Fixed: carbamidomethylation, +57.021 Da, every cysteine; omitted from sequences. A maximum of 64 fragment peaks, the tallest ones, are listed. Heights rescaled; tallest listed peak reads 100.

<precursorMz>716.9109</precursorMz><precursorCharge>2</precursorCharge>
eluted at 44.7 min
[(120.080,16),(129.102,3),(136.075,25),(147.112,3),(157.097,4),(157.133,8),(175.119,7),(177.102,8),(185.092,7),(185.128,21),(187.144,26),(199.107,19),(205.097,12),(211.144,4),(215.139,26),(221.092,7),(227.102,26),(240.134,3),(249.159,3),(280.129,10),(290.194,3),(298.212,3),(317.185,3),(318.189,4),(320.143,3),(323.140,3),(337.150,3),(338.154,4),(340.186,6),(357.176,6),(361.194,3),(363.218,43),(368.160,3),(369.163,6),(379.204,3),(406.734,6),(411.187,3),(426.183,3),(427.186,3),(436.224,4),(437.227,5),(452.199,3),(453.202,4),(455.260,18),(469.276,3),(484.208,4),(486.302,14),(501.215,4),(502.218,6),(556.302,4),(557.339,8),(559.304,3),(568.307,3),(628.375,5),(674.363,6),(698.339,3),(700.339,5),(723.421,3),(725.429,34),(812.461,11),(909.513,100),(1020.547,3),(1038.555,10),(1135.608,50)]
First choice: LALPEPSPAAPTLR
Confidence: 99%
Calculated mass: 1431.8086 Da
Matched intensity: 72%
Bonds covered: 10 of 13
Protein match: Plectin (PLEC, Q15149)
Protein positions: 1188-1201
Neutral mass: 1431.807 Da
Assigned peaks: 909.513: y9 | 1135.608: y11 | 363.218: y7 2+ | 725.429: y7 | 187.144: int TL-CO | 215.139: int TL | 227.102: int PE | 185.128: b2 | 199.107: int PT | 455.260: y9 2+ | 486.302: y4 | 812.461: y8 | 1038.555: y10 | 157.133: a2 | 557.339: y5 | 175.119: y1 | 185.092: int PS | 340.186: int LPE | 406.734: y8 2+ | 628.375: y6 | 157.097: int PS-CO | 211.144: int LP | 469.276: y4-NH3 | 411.187: int PEPS | 559.304: y11-H2O 2+ | 298.212: b3 | 568.307: y11 2+ | 240.134: int PAA | 1020.547: y10-H2O

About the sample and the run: Organism(s): Homo sapiens. Fragmentation was done with HCD.